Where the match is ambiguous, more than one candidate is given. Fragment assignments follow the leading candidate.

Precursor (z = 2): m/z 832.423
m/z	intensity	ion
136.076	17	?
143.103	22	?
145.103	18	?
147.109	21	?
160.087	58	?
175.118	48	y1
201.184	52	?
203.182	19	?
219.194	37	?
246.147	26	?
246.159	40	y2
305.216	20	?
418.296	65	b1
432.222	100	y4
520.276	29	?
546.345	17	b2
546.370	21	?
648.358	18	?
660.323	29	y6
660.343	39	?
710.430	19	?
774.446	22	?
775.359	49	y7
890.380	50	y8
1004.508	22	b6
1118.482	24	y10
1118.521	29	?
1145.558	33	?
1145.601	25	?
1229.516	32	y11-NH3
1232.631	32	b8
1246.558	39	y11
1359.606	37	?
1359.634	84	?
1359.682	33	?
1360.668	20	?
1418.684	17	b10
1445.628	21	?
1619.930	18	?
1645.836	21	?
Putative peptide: (itraq8)-LQLDDDIDGEAR
Confidence: firm
Formula: C62[13C]7H114N19[15N]O27
Calculated monoisotopic mass: 1662.8367 Da
Bond coverage: 8 of 11
Protein match: Sorting nexin-30 (Snx30, Q8CE50)
Location: 78-89
Measured neutral mass: 1662.831 Da

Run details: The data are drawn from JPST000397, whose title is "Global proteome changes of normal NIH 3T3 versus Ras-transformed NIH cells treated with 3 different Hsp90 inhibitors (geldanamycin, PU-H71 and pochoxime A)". The sample analysed here came from Mus musculus. An isogenic pair of normal and Ras-transformed NIH-3T3 mouse fibroblasts was used to test how three chemically different Hsp90 inhibitors (geldanamycin, PU-H71, pochoxime A) change the proteome, and whether transformed cells are more sensitive. Cells were treated at IC25 doses or with DMSO for 24 h, and the eight conditions were multiplexed with iTRAQ 8-plex in three biological experiments, each fractionated before LC-MS/MS. Sample conditions: material: cultured fibroblast cells; time: 24 h treatment; medium: DMEM with 10% fetal bovine serum; mixed in run: normal NIH-3T3 and Ras-transformed NIH-3T3 cells treated with vehicle (DMSO), geldanamycin, PU-H71 or pochoxime A. Peptides were produced with trypsin as the protease. Recorded on TripleTOF 5600.